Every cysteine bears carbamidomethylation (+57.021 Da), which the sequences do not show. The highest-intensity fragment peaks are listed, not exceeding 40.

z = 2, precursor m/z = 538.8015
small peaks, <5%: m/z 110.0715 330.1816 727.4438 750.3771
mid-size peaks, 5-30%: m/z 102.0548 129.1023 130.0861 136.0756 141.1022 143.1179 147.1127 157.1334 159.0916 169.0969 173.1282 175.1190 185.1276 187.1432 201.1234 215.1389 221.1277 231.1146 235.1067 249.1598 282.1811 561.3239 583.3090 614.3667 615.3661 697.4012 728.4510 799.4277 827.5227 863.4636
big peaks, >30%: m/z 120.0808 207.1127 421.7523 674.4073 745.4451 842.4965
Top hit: SFPALTEALK 99%
Calculated mass: 1075.5914 Da
Precursor mass error: -2.7 ppm
Share of listed intensity explained: 77%
Cleavages seen: 5 of 9
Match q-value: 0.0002
Measured neutral mass: 1075.588 Da
Residues the ladder does not order: S1-F2, T6-L9
Matched peaks:
| m/z | ion |
|---|---|
| 147.1127 | y(1) |
| 561.3239 | y(5) |
| 674.4073 | y(6) |
| 745.4451 | y(7) |
| 842.4965 | y(8) |
| 421.7523 | y(8)++ |
| 235.1067 | b(2) |
| 129.1023 | y(1)-H2O |
| 130.0861 | y(1)-NH3 |
| 207.1127 | a(2) |
| 141.1022 | internal-PA-CO |
| 157.1334 | internal-AL-CO |
| 169.0969 | internal-PA |
| 185.1276 | internal-AL |
| 187.1432 | internal-LT-CO |
| 215.1389 | internal-LT |
| 282.1811 | internal-PAL |
| 583.3090 | internal-PALTEA |
| 102.0548 | Imm-E |
| 120.0808 | Imm-F |

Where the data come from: The digesting enzyme was trypsin. Spectra were recorded on Orbitrap Exploris 480 using HCD fragmentation.